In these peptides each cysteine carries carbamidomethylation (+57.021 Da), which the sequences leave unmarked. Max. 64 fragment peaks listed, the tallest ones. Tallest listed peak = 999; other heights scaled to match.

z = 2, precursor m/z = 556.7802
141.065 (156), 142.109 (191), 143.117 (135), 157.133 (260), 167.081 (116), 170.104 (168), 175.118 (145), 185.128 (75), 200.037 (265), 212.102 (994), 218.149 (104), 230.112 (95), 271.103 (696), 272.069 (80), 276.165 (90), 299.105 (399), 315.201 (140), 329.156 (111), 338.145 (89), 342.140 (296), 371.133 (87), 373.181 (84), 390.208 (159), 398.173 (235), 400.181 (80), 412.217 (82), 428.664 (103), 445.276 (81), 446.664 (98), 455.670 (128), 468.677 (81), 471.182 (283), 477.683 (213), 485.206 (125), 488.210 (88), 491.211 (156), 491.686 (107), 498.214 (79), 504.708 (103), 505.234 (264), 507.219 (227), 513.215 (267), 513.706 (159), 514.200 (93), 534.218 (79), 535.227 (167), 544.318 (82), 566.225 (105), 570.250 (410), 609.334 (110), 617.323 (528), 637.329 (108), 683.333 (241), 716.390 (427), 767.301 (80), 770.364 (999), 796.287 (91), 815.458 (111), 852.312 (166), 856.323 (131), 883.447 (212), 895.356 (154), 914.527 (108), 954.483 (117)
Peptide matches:
1. GTAISLVEAHD, probability 99%
Mods: none; Molecular formula: C47H77N13O18; Mass error: -4.6 ppm; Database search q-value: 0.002; Precursor neutral mass: 1111.546 Da; Termini: one end was not made by the enzyme; Residues whose order the peaks leave open: G1-T2, H10-D11
Identified fragments:
mz,ion
770.364,y(7)
212.102,b(3)-H2O
271.103,y(2)
570.250,y(5)
342.140,y(3)
471.182,y(4)
683.333,y(6)
883.447,y(8)
141.065,b(2)-H2O
954.483,y(9)
230.112,b(3)
338.145,internal EAH
412.217,b(5)-H2O

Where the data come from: Proteins were proteolysed with trypsin. The fragmentation method was HCD, and the measurements were made on Orbitrap Fusion Lumos.